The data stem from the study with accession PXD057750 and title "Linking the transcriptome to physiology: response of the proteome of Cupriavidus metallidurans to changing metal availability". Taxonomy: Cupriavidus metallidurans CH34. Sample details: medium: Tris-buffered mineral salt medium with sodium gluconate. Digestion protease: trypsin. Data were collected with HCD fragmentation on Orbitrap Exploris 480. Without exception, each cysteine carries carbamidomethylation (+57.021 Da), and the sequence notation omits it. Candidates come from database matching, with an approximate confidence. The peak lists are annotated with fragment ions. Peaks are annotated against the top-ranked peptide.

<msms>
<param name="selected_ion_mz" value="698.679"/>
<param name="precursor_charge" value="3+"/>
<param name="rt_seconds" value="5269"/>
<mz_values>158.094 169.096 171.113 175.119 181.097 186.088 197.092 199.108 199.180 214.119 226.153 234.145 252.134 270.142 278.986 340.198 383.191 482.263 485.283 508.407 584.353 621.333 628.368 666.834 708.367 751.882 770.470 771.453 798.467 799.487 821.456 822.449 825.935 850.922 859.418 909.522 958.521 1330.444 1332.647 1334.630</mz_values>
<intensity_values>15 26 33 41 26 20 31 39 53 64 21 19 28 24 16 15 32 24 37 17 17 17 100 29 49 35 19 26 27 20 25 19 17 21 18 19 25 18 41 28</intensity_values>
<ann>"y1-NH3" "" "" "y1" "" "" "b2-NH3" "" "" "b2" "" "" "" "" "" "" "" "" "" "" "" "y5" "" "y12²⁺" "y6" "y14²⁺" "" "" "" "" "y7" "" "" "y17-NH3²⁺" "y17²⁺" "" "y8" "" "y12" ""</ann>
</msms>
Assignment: VNYGSAGIGSTEHLSGELFR - 90%
Mods: none | Formula: C91H140N26O31 | Backbone bonds with an ion: 9 of 19 | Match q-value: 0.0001 | Source protein: Extra-cytoplasmic solute receptor protein (bug, Q1LCI9) | Residues: 161-180 | Organism: Cupriavidus metallidurans | Residues whose order the peaks leave open: V1-N2, G4-A6, G7-I8, G9-E12, G16-F19